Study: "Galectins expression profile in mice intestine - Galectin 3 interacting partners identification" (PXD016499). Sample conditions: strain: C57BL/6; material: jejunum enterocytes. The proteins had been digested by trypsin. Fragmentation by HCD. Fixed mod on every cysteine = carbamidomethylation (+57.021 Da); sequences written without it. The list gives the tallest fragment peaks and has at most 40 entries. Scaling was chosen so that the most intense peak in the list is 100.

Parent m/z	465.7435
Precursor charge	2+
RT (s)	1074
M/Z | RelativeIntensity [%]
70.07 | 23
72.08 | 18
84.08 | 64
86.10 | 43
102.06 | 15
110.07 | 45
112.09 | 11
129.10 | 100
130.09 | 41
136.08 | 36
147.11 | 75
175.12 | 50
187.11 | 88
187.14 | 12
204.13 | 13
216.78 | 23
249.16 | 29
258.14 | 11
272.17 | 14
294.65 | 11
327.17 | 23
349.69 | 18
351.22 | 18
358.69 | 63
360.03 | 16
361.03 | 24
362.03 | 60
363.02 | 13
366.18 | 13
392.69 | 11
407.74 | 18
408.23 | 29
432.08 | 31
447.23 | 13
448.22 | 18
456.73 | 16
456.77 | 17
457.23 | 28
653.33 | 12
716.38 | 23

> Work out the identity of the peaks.
72.08  imm. V
84.08  imm. K-NH3
102.06  imm. E
110.07  imm. H
112.09  imm. R-NH3
129.10  y1-H2O+
130.09  y1-NH3+
147.11  y1+
187.11  a2+
258.14  y2-H2O+
349.69  y5-H2O++
358.69  y5++
392.69  b6++
408.23  y6++
456.73  p-H2O++
457.23  p-NH3++
716.38  y5+

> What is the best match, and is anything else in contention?
DVHRFEK
How sure: highly likely